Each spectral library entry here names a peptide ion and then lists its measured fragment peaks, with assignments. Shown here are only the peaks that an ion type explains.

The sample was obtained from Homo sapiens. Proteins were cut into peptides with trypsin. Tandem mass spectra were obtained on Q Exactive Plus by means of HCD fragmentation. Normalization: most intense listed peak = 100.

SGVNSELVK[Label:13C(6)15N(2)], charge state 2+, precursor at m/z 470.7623
102.055,"5"[immonium E]  117.066,"21"[a2]  129.102,"30"[int. GV-CO]  137.117,"10"[y1-H2O]  145.061,"32"[b2]  155.127,"30"[y1]  157.097,"11"[int. GV]  189.087,"7"[int. SE-CO]
202.082,"18"[int. NS]  214.119,"7"[int. VN]  217.083,"4"[int. SE]  226.119,"5"[b3-H2O]  244.129,"12"[b3]  254.195,"19"[y2]  313.113,"4"[int. NSE-H2O]  330.166,"11"[int. SEL]
331.125,"22"[int. NSE]  367.279,"10"[y3]  444.210,"22"[int. NSEL]  496.326,"6"[y4]  583.357,"29"[y5]  679.385,"4"[y6-H2O]  680.371,"20"[y6-NH3]  697.397,"100"[y6]
796.465,"16"[y7]  836.455,"4"[y8-NH3]  853.483,"13"[y8]
Reliability: confident

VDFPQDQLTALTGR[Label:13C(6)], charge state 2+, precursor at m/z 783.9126
159.076,"18"[int. TG]  185.127,"12"[int. AL]  187.108,"13"[a2]  187.145,"15"[int. LT-CO]  198.124,"9"[int. PQ-CO]  215.103,"28"[b2]  215.140,"9"[int. LT]  226.119,"46"[int. PQ]
238.162,"14"[y2]  272.161,"20"[int. LTG]  339.209,"34"[y3]  341.147,"20"[int. PQD]  362.172,"9"[b3]  452.294,"19"[y4]  469.205,"16"[int. PQDQ]  523.335,"18"[y5]
594.325,"9"[y11-H2O++]  594.821,"28"[y11-NH3++]  603.334,"100"[y11++]  624.378,"46"[y6]  676.869,"27"[y12++]  737.468,"37"[y7]  848.490,"8"[y8-NH3]  865.530,"36"[y8]
980.548,"74"[y9]  1091.586,"14"[y10-NH3]  1108.609,"34"[y10]  1205.658,"79"[y11]
Reliability: confident

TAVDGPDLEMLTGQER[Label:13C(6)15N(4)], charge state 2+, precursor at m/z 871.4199
171.114,"4"[int. AV]  173.092,"100"[b2]  185.128,"12"[y1]  213.087,"10"[int. PD]  215.103,"5"[int. VD]  270.109,"14"[int. DGP]  272.124,"4"[int. VDG]  272.161,"12"[b3]
286.140,"4"[int. AVD]  314.171,"6"[y2]  326.171,"5"[int. PDL]  383.191,"3"[int. GPDL]  385.135,"9"[int. DGPD]  387.188,"11"[b4]  426.195,"4"[b5-H2O]  442.230,"3"[y3]
455.214,"5"[int. PDLE]  499.251,"29"[y4]  600.299,"43"[y5]  649.817,"10"[y11++]  678.332,"4"[y12++]  713.383,"35"[y6]  844.423,"63"[y7]  955.459,"8"[y8-H2O]
973.466,"72"[y8]  1086.551,"34"[y9]  1201.575,"15"[y10]  1298.632,"59"[y11]  1337.647,"4"[y12-H2O]  1355.653,"71"[y12]  1452.667,"8"[y13-H2O]  1470.681,"72"[y13]
1569.748,"11"[y14]
Reliability: confident